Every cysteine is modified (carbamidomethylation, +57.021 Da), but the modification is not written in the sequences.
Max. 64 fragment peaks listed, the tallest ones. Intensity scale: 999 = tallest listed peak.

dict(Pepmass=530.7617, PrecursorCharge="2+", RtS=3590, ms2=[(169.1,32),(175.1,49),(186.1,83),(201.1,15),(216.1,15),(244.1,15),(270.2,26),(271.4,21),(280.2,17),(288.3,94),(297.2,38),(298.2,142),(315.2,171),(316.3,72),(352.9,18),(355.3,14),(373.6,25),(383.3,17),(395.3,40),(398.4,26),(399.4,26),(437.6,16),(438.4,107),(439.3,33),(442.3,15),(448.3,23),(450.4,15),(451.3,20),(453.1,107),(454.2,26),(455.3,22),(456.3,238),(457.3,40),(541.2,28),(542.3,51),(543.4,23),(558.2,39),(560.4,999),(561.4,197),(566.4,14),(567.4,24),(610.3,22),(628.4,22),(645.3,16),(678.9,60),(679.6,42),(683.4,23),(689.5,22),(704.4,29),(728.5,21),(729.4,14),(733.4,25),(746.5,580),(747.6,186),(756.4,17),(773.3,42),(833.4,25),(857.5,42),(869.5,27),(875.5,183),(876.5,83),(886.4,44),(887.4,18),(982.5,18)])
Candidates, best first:
1. ANEWGSQIR [high]
Modifications: none | Molecular formula: C45H69N15O15 | Error: -0.9 ppm | Intensity explained: 73% | Bonds covered: 7 of 8 | Protein match: Peptide chain release factor 2 (prfB, A0A1Z3N9J7) | Position in protein: 353-361 | Measured neutral mass: 1059.509 Da | Residues whose order the peaks leave open: A1-N2
Fragment assignments:
175.1: y1
288.3: y2
560.4: y5
746.5: y6
875.5: y7
438.4: y7^2
186.1: b2
315.2: b3
558.2: b5
645.3: b6
773.3: b7
886.4: b8
270.2: y2-18
398.4: y3-18
542.3: y5-18
728.5: y6-18
857.5: y7-18
169.1: b2-17
297.2: b3-18
298.2: b3-17
541.2: b5-17
628.4: b6-17
869.5: b8-17
561.4: y5 iso1
747.6: y6 iso1
876.5: y7 iso1
887.4: b8 iso1

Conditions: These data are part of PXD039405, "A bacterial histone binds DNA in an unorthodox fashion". Proteins were digested with trypsin. The data were collected using CID fragmentation. Low-resolution MS/MS; allow 0.5 m/z on fragment masses.